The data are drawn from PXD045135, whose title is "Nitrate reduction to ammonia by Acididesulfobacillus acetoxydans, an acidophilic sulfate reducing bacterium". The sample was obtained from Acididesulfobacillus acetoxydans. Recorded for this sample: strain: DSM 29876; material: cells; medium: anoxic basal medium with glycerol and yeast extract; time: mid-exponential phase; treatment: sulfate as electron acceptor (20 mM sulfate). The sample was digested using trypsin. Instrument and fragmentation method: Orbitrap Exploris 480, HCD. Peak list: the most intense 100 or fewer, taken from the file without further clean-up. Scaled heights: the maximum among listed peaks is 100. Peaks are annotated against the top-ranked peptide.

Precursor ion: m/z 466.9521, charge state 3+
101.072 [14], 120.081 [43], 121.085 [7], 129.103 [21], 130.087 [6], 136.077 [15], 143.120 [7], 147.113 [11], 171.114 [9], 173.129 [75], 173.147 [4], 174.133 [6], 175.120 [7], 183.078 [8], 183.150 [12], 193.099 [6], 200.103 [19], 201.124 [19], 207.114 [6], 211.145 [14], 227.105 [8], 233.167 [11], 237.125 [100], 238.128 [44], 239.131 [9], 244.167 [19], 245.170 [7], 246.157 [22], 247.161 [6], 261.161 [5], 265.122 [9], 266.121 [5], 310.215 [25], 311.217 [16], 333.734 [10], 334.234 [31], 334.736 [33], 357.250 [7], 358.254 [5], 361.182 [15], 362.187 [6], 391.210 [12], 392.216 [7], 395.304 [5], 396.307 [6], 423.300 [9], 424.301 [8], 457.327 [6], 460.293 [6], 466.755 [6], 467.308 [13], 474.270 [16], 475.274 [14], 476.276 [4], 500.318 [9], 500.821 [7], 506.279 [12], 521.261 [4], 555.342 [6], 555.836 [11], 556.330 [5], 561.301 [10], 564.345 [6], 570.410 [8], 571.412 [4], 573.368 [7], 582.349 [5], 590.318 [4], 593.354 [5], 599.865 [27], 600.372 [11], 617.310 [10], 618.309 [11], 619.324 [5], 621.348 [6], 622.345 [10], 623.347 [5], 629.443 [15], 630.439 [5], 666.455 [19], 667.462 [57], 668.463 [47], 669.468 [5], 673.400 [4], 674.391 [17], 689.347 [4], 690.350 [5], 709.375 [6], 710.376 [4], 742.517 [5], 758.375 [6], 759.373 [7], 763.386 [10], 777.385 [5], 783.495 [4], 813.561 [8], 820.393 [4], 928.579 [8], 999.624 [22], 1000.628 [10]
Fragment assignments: 101.07 imm. Q, 129.10 y1-H2O+, 130.09 y1-NH3+, 147.11 y1+, 173.13 a2+, 174.13 a2+ isotope, 201.12 b2+, 244.17 a3+, 245.17 a3+ isotope, 500.32 y10++, 500.82 y10++ isotope, 555.34 y11-H2O++, 555.84 y11-NH3++, 564.35 y11++, 582.35 b12-H2O++, 599.87 y12++, 600.37 y12++ isotope, 629.44 y6+, 742.52 y7+, 813.56 y8+, 928.58 y9+, 999.62 y10+, 1000.63 y10+ isotope
Sequence: TVAQADALGKILAK
Chance of being right: 99%
Formula: C62H111N17O19
Monoisotopic mass: 1397.8242 Da
Precursor error: +7.3 ppm
Intensity explained: 26%
Cleavages seen: 8 of 13
Neutral mass: 1397.834 Da
Order not fixed by the main ion series: T1-V2, G9-A13
Likely co-fragmented peptide: SRFPEASFIDAR, charge 3, m/z 465.91; its peaks: 175.12 y1+, 246.16 y2+, 361.18 y3+, 391.21 b3+, 474.27 y4+, 617.31 b5+